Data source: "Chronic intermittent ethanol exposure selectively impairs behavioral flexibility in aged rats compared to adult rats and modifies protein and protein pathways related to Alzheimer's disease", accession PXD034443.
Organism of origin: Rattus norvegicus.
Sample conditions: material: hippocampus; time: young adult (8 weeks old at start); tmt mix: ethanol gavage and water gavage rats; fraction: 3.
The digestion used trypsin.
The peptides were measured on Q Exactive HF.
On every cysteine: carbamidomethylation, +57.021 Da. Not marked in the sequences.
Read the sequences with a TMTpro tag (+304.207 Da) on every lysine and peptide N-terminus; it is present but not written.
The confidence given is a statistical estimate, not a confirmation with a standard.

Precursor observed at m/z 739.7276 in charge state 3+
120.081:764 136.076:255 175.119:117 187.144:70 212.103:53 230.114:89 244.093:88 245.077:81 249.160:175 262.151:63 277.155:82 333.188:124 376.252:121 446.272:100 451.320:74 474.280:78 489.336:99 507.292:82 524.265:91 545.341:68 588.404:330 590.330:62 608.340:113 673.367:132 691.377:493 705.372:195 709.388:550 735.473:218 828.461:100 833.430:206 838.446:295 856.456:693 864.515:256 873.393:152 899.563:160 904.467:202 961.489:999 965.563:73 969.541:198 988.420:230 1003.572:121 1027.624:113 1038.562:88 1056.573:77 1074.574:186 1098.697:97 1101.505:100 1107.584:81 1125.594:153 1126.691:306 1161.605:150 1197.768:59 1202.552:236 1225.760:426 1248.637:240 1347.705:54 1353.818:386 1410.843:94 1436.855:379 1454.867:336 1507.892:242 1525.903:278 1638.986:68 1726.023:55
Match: AMTTFLSSLGAQCVIASR
Assignment confidence: 99%
PTMs: only the fixed ones
Monoisotopic mass: 2216.1618 Da
Mass error: -0.4 ppm
Source protein: 2,4-dienoyl-CoA reductase [(3E)-enoyl-CoA-producing], mitochondrial (Decr1, Q64591)
Species: Rattus norvegicus
Labelled peaks: y1 at 175.119; y2 at 262.151; y3 at 333.188; y4 at 446.272; y5 at 545.341; y6 at 705.372; y7 at 833.430; y8 at 904.467; y9 at 961.489; y10 at 1074.574; y11 at 1161.605; y12 at 1248.637; b1 at 376.252; b2 at 507.292; b3 at 608.340; b4 at 709.388; b5 at 856.456; b6 at 969.541; b7 at 1056.573; b3-H2O at 590.330; b4-H2O at 691.377; b5-H2O at 838.446; b7-H2O at 1038.562; b8-H2O at 1125.594; a5 at 828.461; immonium F at 120.081